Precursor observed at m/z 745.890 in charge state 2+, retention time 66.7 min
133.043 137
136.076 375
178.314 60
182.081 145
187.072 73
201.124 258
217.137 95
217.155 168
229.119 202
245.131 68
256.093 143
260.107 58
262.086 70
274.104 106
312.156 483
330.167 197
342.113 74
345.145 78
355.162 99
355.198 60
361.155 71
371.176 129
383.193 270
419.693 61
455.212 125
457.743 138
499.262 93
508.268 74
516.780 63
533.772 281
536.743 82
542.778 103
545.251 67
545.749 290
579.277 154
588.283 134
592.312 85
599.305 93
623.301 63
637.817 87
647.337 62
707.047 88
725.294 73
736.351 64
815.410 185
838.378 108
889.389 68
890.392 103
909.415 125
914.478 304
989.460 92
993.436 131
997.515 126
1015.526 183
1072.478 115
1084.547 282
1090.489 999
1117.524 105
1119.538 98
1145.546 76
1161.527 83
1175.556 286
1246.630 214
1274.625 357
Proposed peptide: MISRTPEVTC(cam)VVV (0.99)
Mods: carbamidomethylation on C10 | Monoisotopic mass: 1489.7633 Da | Matched intensity: 36% | Bond coverage: 6 of 12 | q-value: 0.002 | Precursor neutral mass: 1489.765 Da | Residues whose order the peaks leave open: M1-I2, S3-E7
Explained peaks:
217.155  y2
245.131  b2
815.410  b7
914.478  b8
457.743  b8^2
1015.526  b9
508.268  b9^2
1175.556  b10
588.283  b10^2
1274.625  b11
637.817  b11^2
997.515  b9-H2O
499.262  b9-H2O^2
579.277  b10-H2O^2
217.137  a2
1246.630  a11
312.156  internal EVT-H2O
330.167  internal EVT
361.155  internal VTC(cam)
133.043  imm C(cam)

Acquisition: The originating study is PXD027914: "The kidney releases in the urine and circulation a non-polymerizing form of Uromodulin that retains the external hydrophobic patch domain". The sample was prepared from Homo sapiens. The enzyme used for digestion was chymotrypsin. Peptides were fragmented with HCD.